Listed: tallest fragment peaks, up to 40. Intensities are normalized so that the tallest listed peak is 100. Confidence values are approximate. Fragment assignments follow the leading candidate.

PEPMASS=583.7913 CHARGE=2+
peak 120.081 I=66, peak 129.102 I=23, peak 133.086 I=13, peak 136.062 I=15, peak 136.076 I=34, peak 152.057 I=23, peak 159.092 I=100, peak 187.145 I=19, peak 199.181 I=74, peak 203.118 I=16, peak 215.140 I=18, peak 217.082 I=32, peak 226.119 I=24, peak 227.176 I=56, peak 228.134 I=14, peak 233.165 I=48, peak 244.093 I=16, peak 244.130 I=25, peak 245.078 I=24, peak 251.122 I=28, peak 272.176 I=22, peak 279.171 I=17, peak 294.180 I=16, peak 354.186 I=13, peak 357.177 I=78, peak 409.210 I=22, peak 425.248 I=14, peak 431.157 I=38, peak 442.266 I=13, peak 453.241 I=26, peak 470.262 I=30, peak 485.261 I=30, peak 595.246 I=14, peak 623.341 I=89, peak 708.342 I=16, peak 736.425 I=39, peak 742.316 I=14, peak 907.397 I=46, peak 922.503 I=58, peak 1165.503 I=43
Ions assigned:
159.092 W immonium
623.341 y5
120.081 F immonium
922.503 y7
736.425 y6
431.157 b3
217.082 a2
453.241 y7-NH3^2
245.078 b2
409.210 y3
294.180 y2
Proposed sequence: DEWITIDKF, very strong
Modified residues: none | Formula: C55H79N11O17 | Monoisotopic mass: 1165.5655 Da | From protein: tRNA (guanosine(18)-2'-O)-methyltransferase TARBP1 (TARBP1, Q13395) | Measured neutral mass: 1165.568 Da

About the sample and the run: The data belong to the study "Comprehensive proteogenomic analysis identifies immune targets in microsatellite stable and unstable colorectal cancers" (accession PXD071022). Sample origin: Homo sapiens. HLA class I immunopeptidomics of primary colorectal tumours was combined with matched RNA-seq. The aim was to find tumour-associated and aberrantly expressed tumour-specific antigens, and to test whether microsatellite-stable tumours are antigen poor compared with microsatellite-unstable ones. Each tumour gave one immunoprecipitation, injected twice. Sample conditions: material: primary tumor tissue (rectum); clinical group: rectum adenocarcinoma; extract: HLA class I peptides (W6/32 immunoprecipitation). Protease treatment was omitted before the peptides were measured. The instrument used was Orbitrap Ascend.